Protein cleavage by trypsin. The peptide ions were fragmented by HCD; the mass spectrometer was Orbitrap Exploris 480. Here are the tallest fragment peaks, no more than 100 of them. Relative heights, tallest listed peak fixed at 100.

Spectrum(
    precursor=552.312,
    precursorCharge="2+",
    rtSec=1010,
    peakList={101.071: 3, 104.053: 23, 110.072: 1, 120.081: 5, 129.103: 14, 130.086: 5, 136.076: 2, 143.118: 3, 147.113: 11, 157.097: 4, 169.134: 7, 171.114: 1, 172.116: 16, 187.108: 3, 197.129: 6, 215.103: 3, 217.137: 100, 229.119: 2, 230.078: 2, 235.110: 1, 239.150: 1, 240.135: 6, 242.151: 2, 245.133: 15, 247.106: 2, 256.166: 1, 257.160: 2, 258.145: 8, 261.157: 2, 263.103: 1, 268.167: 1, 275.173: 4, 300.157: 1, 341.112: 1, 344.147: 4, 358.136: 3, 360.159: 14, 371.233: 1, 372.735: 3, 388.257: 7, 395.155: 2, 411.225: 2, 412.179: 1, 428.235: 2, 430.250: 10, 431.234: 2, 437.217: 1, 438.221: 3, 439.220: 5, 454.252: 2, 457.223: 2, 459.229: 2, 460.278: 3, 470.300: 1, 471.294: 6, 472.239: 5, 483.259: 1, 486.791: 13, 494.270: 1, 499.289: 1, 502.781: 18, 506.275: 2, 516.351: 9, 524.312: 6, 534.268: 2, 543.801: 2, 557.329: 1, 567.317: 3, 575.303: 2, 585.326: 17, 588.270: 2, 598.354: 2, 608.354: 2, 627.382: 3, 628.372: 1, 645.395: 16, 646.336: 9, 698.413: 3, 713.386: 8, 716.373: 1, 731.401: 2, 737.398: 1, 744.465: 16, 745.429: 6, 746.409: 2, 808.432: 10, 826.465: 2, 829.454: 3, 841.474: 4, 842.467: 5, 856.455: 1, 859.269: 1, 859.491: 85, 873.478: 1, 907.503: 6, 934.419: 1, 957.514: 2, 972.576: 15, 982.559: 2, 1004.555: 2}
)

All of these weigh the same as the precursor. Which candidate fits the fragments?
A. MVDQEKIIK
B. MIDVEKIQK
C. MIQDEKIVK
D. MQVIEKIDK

Chosen: B (MIDVEKIQK).

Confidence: confident, 99%
Marked peaks: 147.113 [y1 +K]; 275.173 [y2 +Q]; 388.257 [y3 +I]; 516.351 [y4 +K]; 645.395 [y5 +E]; 744.465 [y6 +V]; 372.735 [y6(2+)]; 859.491 [y7 +D]; 430.250 [y7(2+)]; 972.576 [y8 +I]; 486.791 [y8(2+)]; 245.133 [b2 +MI]; 360.159 [b3 +D]; 459.229 [b4 +V]; 588.270 [b5 +E]; 716.373 [b6 +K]; 829.454 [b7 +I]; 957.514 [b8 +Q]; 129.103 [y1-18]; 130.086 [y1-17]; 257.160 [y2-18]; 258.145 [y2-17]; 371.233 [y3-17]; 627.382 [y5-18]; 628.372 [y5-17]; 841.474 [y7-18]; 842.467 [y7-17]; 217.137 [a2]; 431.234 [a4]; 543.801 [precursor-17(2+)]; 187.108 [DV-28 internal]; 215.103 [DV internal]; 229.119 [ID internal]; 242.151 [IQ internal]; 344.147 [DVE internal]; 470.300 [VEKI internal]; 472.239 [DVEK internal]; 499.289 [EKIQ internal]; 101.071 [Q immonium]; 104.053 [M immonium]